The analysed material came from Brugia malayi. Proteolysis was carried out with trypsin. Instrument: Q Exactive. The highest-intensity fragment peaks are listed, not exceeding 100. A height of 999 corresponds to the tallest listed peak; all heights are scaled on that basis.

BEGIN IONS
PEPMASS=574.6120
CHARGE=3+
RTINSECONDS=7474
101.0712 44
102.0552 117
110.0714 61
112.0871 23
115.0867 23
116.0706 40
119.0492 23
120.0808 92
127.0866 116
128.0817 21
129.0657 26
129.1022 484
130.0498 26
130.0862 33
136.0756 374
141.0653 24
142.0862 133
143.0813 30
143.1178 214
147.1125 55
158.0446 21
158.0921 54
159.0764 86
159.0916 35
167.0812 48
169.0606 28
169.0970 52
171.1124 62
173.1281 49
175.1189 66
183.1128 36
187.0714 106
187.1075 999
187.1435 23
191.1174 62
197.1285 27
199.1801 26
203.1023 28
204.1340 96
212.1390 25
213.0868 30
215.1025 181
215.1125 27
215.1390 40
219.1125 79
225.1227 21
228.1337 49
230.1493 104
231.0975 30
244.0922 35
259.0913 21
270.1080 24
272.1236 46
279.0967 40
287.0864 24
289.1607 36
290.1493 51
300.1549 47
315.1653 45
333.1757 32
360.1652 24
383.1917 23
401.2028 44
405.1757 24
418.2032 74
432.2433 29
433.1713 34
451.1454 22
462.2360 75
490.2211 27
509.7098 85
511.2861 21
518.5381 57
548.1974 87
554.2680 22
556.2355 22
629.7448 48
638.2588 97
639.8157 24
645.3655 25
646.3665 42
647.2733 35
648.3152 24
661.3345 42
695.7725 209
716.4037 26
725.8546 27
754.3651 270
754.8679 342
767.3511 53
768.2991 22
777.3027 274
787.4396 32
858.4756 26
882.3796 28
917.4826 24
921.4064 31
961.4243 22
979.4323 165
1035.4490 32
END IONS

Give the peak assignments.
147.11	y1 +K
204.13	y2 +G
333.18	y3 +E
432.24	y4 +V
767.35	y7 +GYD
882.38	y8 +N(deam)
979.43	y9 +P
490.22	y9 2+
554.27	y10 2+ +K
661.33	y12 2+ +LT
725.85	y13 2+ +E
754.37	y14 2+ +G
215.10	b2 +DV
272.12	b3 +G
129.10	y1-H2O
130.09	y1-NH3
315.17	y3-H2O
961.42	y9-H2O
187.11	a2
270.11	int(PN(deam)G)
300.15	int(GEL)
401.20	int(GELT)
433.17	int(PN(deam)GY)
451.15	int(N(deam)GYD)
548.20	int(PN(deam)GYD)
102.06	imm(E)
136.08	imm(Y)
754.87	y14 2+ isotope

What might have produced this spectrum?
DVGELTKPN(deam)GYDVEGK - 0.99

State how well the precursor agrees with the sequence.
We calculate m/z 574.6125, so the error is -0.8 ppm.